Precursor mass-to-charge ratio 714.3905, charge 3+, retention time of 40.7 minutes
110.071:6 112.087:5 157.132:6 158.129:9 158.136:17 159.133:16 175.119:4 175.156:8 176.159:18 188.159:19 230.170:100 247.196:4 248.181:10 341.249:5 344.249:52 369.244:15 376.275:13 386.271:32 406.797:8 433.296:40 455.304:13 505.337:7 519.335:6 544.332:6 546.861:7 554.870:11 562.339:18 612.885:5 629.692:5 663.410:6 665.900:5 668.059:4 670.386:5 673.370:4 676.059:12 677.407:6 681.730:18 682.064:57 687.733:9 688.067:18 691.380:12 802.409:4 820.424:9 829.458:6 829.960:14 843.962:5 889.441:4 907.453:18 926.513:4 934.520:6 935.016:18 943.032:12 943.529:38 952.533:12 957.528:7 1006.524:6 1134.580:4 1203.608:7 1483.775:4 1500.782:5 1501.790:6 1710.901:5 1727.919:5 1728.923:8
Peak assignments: 230.170: cleaved tag | 433.296: y2 | 386.271: b1 | 562.339: y3 | 907.453: y6 | 681.730: precursor-H3PO4 3+ | 455.304: b4-H3PO4 2+ | 376.275: y1 | 691.380: y4 | 820.424: y5 | 1203.608: y9-H3PO4 | 544.332: y3-H2O | 1006.524: y7 | 829.458: y11-H3PO4 2+ | 519.335: b5-H3PO4 2+ | 112.087: Imm-R-NH3 | 802.409: y5-H2O | 673.370: y4-H2O | 889.441: y6-H2O | 1134.580: y8
Top hit: [TMT6plex]-RPK[TMT6plex]S[Phospho]QVSEEEGK[TMT6plex], probability 0.99
Chemical formula: C80[13C]12H157N21[15N]3O31P; Mass error: -0.1 ppm; Matched intensity: 39%; Cleavages seen: 9 of 11; Organism: Homo sapiens; Measured neutral mass: 2140.150 Da

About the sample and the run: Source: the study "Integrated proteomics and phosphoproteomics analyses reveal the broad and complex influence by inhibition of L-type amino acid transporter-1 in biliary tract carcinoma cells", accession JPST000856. Organism(s): Homo sapiens. Experimental condition: strain: KKU-100; material: biliary tract cancer cells; extract: IMAC phosphopeptide enrichment. The digest was prepared with trypsin. These spectra were measured on Q Exactive.